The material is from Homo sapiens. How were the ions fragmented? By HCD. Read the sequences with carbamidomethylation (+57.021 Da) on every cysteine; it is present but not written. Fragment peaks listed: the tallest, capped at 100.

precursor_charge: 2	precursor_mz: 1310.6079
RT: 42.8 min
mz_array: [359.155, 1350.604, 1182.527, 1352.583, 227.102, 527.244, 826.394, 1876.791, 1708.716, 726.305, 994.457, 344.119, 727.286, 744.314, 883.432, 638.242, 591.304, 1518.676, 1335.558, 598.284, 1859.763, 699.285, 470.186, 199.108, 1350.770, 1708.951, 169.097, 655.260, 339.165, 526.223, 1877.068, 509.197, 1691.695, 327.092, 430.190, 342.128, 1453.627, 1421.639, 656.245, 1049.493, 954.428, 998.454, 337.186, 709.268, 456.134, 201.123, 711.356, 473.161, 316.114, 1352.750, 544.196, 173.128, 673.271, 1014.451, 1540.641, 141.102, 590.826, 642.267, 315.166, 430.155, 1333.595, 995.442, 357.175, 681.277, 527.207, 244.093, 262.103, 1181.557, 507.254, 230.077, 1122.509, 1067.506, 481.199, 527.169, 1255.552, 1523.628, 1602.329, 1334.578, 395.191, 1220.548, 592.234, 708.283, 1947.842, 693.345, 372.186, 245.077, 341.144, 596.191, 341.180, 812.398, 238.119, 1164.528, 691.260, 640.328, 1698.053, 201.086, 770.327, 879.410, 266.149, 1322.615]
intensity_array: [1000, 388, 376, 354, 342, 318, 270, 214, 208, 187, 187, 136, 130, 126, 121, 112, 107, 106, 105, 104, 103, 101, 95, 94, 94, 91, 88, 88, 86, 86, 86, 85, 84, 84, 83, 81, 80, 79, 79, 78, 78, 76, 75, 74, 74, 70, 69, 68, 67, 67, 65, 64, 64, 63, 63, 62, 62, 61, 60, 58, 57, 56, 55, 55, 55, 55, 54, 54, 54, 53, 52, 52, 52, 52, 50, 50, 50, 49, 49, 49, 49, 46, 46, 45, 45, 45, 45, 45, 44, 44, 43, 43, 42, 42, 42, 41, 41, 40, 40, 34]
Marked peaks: 173.128 a2, 201.123 b2, 230.077 int GGD, 244.093 y2-H2O, 245.077 y2-NH3, 262.103 y2, 266.149 int PAP, 315.166 b3, 316.114 int DEA, 337.186 int APAP, 341.144 y3-H2O, 342.128 y3-NH3, 344.119 int NGGD, 357.175 int PAST, 359.155 y3, 372.186 b4, 395.191 int PAPE, 430.190 y4, 470.186 int PQED, 526.223 b6-H2O, 527.207 b6-NH3, 527.244 y5, 598.284 int PQEDK, 642.267 y6, 655.260 b7-H2O, 656.245 b7-NH3, 673.271 b7, 726.305 b8-H2O, 727.286 b8-NH3, 744.314 b8, 1122.509 b23-H2O^2
Sequence: SLNGGDEAPAPASTPQEDKLDPAPEN 90%
Modified residues: none
Calculated mass: 2619.1936 Da
Precursor error: +2.9 ppm
Share of listed intensity explained: 36%
Cleavages seen: 10 of 25
Species: Homo sapiens
Observed mass: 2619.201 Da
Order not shown by the fragments: S1-L2, G5-E7, P9-L20, E25-N26